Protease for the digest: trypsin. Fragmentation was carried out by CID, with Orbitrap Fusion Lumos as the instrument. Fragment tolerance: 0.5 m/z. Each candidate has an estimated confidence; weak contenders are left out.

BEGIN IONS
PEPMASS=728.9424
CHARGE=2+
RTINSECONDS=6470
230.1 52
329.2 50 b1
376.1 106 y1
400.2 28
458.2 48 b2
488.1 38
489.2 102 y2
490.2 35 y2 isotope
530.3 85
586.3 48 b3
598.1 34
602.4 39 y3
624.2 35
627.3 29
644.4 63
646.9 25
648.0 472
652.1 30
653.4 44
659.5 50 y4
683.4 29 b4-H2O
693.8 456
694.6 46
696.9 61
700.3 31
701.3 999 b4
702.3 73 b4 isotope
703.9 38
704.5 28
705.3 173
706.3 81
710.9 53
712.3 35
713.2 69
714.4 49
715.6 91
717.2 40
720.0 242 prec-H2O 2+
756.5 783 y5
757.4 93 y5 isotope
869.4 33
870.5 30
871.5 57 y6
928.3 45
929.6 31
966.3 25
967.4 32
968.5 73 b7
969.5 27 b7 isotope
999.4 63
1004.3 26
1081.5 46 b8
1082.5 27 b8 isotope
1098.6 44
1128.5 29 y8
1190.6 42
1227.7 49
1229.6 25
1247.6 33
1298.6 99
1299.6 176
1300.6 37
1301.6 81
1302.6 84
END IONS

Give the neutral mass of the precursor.
1455.870 Da = 2 × (m/z − 1.00728).

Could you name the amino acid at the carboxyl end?
K = lysine.

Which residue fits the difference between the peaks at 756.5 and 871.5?
The step is 115.0; aspartate (D) has residue mass 115.0 and matches it.

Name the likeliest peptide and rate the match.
{"[+229.1629]-VEQDPGLLK[+229.1629]": 0.99}